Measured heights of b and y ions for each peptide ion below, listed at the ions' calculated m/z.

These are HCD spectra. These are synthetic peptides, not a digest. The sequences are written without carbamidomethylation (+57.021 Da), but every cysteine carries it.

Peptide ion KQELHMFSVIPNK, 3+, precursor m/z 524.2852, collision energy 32
147.113 = 15 <y1>; 257.161 = 2 <b2>; 261.156 = 14 <y2>; 318.677 = 35 <b5++>
358.208 = 100 <y3>; 384.197 = 12 <b6++>; 386.203 = 2 <b3>; 402.734 = 1 <y7++>
457.731 = 8 <b7++>; 468.255 = 2 <y8++>; 471.293 = 14 <y4>; 499.287 = 9 <b4>
501.247 = 18 <b8++>; 536.784 = 13 <y9++>; 550.781 = 17 <b9++>; 570.361 = 5 <y5>
593.326 = 5 <y10++>; 607.324 = 6 <b10++>; 636.346 = 33 <b5>; 657.393 = 22 <y6>
657.847 = 3 <y11++>; 712.871 = 4 <b12++>; 721.877 = 4 <y12++>; 767.387 = 6 <b6>
804.461 = 19 <y7>; 914.455 = 1 <b7>; 935.502 = 7 <y8>; 1001.487 = 2 <b8>
1072.561 = 2 <y9>; 1100.556 = 8 <b9>; 1213.640 = 4 <b10>

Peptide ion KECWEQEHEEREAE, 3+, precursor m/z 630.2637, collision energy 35
148.060 = 22 <y1>; 219.098 = 8 <y2>; 258.145 = 14 <b2>; 367.152 = 7 <b5++>
418.175 = 9 <b3>; 450.196 = 63 <y7++>; 504.241 = 31 <y4>; 514.718 = 5 <y8++>
564.232 = 14 <b8++>; 578.747 = 11 <y9++>; 604.255 = 14 <b4>; 628.754 = 5 <b9++>
633.284 = 69 <y5>; 643.268 = 24 <y10++>; 693.275 = 7 <b10++>; 733.297 = 22 <b5>
736.308 = 34 <y11++>; 762.326 = 100 <y6>; 771.326 = 4 <b11++>; 816.323 = 61 <y12++>
835.847 = 3 <b12++>; 861.356 = 8 <b6>; 871.365 = 4 <b13++>; 880.844 = 47 <y13++>
899.385 = 72 <y7>; 990.399 = 12 <b7>; 1028.428 = 30 <y8>; 1156.487 = 20 <y9>
1285.529 = 12 <y10>; 1471.608 = 1 <y11>

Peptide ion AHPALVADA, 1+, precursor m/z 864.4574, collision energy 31
209.103 = 100 <b2>; 276.119 = 12 <y3>; 306.156 = 12 <b3>; 377.193 = 66 <b4>
490.277 = 68 <b5>; 589.346 = 53 <b6>; 656.361 = 61 <y7>; 660.383 = 28 <b7>
775.410 = 15 <b8>

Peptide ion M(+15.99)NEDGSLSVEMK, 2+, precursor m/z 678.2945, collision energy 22
147.113 = 12 <y1>; 262.086 = 62 <b2>; 278.153 = 38 <y2>; 391.128 = 50 <b3>
407.196 = 50 <y3>; 506.155 = 38 <b4>; 506.264 = 25 <y4>; 593.296 = 50 <y5>
706.380 = 25 <y6>; 793.412 = 12 <y7>; 850.434 = 50 <y8>; 965.461 = 100 <y9>
1078.436 = 12 <b10>; 1094.503 = 50 <y10>; 1208.546 = 12 <y11>

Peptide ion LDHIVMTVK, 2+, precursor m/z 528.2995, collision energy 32
147.113 = 45 <y1>; 229.118 = 4 <b2>; 246.181 = 15 <y2>; 347.229 = 13 <y3>
366.177 = 60 <b3>; 405.713 = 1 <b7++>; 414.244 = 100 <y7++>; 471.758 = 35 <y8++>
478.269 = 14 <y4>; 479.261 = 22 <b4>; 577.338 = 44 <y5>; 578.330 = 24 <b5>
690.422 = 36 <y6>; 709.370 = 7 <b6>; 810.418 = 8 <b7>; 827.481 = 9 <y7>
909.486 = 1 <b8>; 942.508 = 5 <y8>

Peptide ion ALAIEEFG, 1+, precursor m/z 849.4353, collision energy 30
185.128 = 27 <b2>; 223.108 = 25 <y2>; 256.166 = 100 <b3>; 352.150 = 7 <y3>
369.250 = 39 <b4>; 481.193 = 12 <y4>; 498.292 = 38 <b5>; 594.277 = 12 <y5>
627.335 = 53 <b6>; 665.314 = 2 <y6>; 774.403 = 24 <b7>

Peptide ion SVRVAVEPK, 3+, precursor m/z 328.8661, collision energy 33
147.113 = 36 <y1>; 172.108 = 7 <b3++>; 187.108 = 5 <b2>; 244.166 = 100 <y2>
343.209 = 52 <b3>; 373.208 = 3 <y3>; 399.745 = 6 <y7++>; 442.277 = 20 <b4>
449.279 = 3 <y8++>; 472.277 = 5 <y4>; 513.314 = 42 <b5>; 543.314 = 5 <y5>
612.383 = 9 <b6>

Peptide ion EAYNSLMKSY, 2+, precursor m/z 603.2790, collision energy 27
182.081 = 61 <y1>; 201.087 = 49 <b2>; 269.113 = 69 <y2>; 364.150 = 11 <b3>
397.208 = 100 <y3>; 421.707 = 4 <y7++>; 478.193 = 2 <b4>; 503.239 = 12 <y8++>
528.249 = 79 <y4>; 538.758 = 2 <y9++>; 565.225 = 7 <b5>; 641.333 = 42 <y5>
678.309 = 7 <b6>; 728.365 = 75 <y6>; 809.350 = 5 <b7>; 842.408 = 74 <y7>
937.445 = 3 <b8>; 1005.471 = 48 <y8>; 1024.477 = 14 <b9>; 1076.508 = 6 <y9>

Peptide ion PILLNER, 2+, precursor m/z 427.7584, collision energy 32
175.119 = 11 <y1>; 211.144 = 18 <b2>; 304.162 = 3 <y2>; 324.228 = 3 <b3>
418.204 = 7 <y3>; 531.289 = 24 <y4>; 644.373 = 100 <y5>; 757.457 = 42 <y6>

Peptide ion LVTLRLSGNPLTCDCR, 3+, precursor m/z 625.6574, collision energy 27
175.119 = 6 <y1>; 213.160 = 18 <b2>; 305.607 = 1 <y4++>; 314.207 = 1 <b3>
335.150 = 21 <y2>; 356.131 = 6 <y5++>; 450.177 = 5 <y3>; 461.199 = 31 <y7++>
477.790 = 11 <b9++>; 526.317 = 12 <b10++>; 582.859 = 1 <b11++>; 583.393 = 2 <b5>
610.207 = 23 <y4>; 633.382 = 2 <b12++>; 696.477 = 2 <b6>; 711.255 = 95 <y5>
724.840 = 4 <y12++>; 781.382 = 6 <y13++>; 783.509 = 2 <b7>; 824.339 = 8 <y6>
831.906 = 100 <y14++>; 840.530 = 4 <b8>; 881.440 = 9 <y15++>; 921.392 = 13 <y7>
954.573 = 68 <b9>; 1164.710 = 2 <b11>

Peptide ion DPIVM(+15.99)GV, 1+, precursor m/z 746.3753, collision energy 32
175.108 = 1 <y2>; 213.087 = 25 <b2>; 322.143 = 53 <y3>; 326.171 = 100 <b3>
421.212 = 27 <y4>; 425.239 = 44 <b4>; 572.275 = 17 <b5>; 629.296 = 5 <b6>
631.348 = 4 <y6>

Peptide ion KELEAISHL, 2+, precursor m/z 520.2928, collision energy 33
132.102 = 3 <y1>; 258.145 = 20 <b2>; 269.161 = 100 <y2>; 356.193 = 97 <y3>
371.229 = 17 <b3>; 386.216 = 1 <b7++>; 454.745 = 23 <b8++>; 469.277 = 23 <y4>
500.271 = 7 <b4>; 540.314 = 44 <y5>; 571.309 = 13 <b5>; 669.357 = 41 <y6>
684.393 = 16 <b6>; 771.425 = 41 <b7>; 782.441 = 74 <y7>; 908.484 = 4 <b8>
911.483 = 53 <y8>